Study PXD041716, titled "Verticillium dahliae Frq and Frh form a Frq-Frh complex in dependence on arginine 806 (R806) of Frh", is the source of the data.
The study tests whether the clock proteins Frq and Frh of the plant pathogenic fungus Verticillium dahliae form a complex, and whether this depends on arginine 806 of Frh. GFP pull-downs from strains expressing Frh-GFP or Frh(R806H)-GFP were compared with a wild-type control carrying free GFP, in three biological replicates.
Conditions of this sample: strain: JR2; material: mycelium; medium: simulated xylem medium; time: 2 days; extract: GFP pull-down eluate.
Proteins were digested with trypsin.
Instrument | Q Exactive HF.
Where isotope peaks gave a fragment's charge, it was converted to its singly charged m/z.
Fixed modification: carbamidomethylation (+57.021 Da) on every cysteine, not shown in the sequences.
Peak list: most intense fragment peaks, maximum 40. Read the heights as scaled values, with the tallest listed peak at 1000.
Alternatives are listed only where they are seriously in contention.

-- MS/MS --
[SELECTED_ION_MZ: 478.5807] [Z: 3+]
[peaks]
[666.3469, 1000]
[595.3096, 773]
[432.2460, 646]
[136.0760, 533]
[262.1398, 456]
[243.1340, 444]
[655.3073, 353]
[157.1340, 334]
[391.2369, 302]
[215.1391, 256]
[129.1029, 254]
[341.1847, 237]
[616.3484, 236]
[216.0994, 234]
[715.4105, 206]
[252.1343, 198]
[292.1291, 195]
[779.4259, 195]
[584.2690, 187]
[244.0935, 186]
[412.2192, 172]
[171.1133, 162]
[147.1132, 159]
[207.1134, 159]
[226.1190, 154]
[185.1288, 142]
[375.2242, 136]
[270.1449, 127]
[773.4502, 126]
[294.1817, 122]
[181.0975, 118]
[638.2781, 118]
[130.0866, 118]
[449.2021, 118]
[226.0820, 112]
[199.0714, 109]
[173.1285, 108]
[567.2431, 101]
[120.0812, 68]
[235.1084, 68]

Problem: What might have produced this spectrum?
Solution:
1) NEPTAAAIAYGLDK, probability 99%

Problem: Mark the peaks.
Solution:
  147.1132 y1
  262.1398 y2
  375.2242 y3
  432.2460 y4
  595.3096 y5
  666.3469 y6
  779.4259 y7
  244.0935 b2
  584.2690 b6
  655.3073 b7
  129.1029 y1-H2O
  130.0866 y1-NH3
  226.0820 b2-H2O
  567.2431 b6-NH3
  638.2781 b7-NH3
  216.0994 a2
  157.1340 int(AI-CO)
  171.1133 int(GL)
  185.1288 int(AI)
  207.1134 int(AY-CO)
  235.1084 int(AY)
  252.1343 int(PTA-H2O)
  270.1449 int(PTA)
  292.1291 int(AYG)
  341.1847 int(PTAA)
  412.2192 int(PTAAA)
  449.2021 int(YGLD)
  136.0760 Imm-Y

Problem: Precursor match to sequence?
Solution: Theoretical m/z 478.5805; mass error +0.3 ppm.

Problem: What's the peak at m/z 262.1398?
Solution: The ion observed at m/z 262.1398 is y2. It represents the last 2 residues (DK), charge 1+.

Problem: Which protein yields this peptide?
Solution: Endoplasmic reticulum chaperone BiP (BJF96_g2761, A0AA44WLV1), residues 211 to 224; it is shared, with other genes numbering 2.